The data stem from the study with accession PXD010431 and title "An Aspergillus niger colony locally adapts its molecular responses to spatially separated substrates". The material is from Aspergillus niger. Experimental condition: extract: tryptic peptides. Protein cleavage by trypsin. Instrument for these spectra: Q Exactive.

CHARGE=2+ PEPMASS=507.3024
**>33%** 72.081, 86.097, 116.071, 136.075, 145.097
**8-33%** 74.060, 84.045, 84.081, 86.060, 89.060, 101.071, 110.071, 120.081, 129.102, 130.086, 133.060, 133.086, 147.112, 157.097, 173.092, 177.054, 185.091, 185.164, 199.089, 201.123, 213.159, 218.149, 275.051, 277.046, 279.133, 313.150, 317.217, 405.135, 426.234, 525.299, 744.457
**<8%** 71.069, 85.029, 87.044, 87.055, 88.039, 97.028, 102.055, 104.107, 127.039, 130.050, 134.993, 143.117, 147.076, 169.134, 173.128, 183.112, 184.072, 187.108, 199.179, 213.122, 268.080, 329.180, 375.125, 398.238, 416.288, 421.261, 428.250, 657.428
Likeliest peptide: TAPSGAIVVAK
Chance of being right: 0.95
PTMs: none; Chemical formula: C45H80N12O14; Explained intensity: 41%; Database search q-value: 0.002
Assigned peaks:
86.097  immonium L/I
72.081  immonium V
145.097  a2
129.102  y1-H2O
84.081  immonium K-NH3
744.457  y8
313.150  int(APSG)
426.234  int(PSGAI)
173.092  b2
218.149  y2
74.060  a1
201.123  y2-NH3
525.299  int(PSGAIV)
147.112  y1
317.217  y3
130.086  y1-NH3
657.428  y7
421.261  y9^2
329.180  int(SGAI)
416.288  y4